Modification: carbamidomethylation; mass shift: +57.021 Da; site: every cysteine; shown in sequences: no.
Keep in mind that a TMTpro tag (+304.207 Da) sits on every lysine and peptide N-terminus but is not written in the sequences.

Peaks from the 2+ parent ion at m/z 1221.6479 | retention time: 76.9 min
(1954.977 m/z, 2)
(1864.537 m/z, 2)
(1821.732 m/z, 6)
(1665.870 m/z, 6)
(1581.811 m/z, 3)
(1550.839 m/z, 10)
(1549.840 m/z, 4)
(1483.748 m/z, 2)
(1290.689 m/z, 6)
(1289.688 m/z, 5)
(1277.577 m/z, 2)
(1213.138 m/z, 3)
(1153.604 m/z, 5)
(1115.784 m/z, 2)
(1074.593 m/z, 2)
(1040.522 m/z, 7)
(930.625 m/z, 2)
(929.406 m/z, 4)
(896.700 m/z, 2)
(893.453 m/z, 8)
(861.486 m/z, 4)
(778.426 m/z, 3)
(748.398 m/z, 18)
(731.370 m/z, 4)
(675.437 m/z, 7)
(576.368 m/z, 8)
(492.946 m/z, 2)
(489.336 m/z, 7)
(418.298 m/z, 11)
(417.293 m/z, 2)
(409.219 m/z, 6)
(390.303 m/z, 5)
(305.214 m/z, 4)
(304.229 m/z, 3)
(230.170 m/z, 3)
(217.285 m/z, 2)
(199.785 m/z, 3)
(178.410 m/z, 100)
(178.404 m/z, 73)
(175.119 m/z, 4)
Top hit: LASSDDFISQNVIPLEAYR
Conf.: confident, 99%
Modifications: only the fixed ones
Share of listed intensity explained: 33%
Bonds covered: 12 of 18
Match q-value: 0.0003
Peak labels:
* 175.12 = y1
* 305.21 = whole tag
* 390.30 = a1
* 409.22 = y3
* 418.30 = b1
* 489.34 = b2
* 576.37 = b3
* 731.37 = y6-NH3
* 748.40 = y6
* 778.43 = b5
* 861.49 = y7
* 893.45 = b6
* 1040.52 = b7
* 1074.59 = y9
* 1153.60 = b8
* 1213.14 = p-NH3++
* 1289.69 = y11
* 1290.69 = y11 iso1
* 1549.84 = y13
* 1581.81 = b12

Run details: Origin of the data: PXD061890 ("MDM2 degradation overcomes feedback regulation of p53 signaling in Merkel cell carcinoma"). The origin of the sample is Homo sapiens. The peptides result from digestion with trypsin. The instrument in this experiment was Orbitrap Fusion Lumos; ions were fragmented by HCD.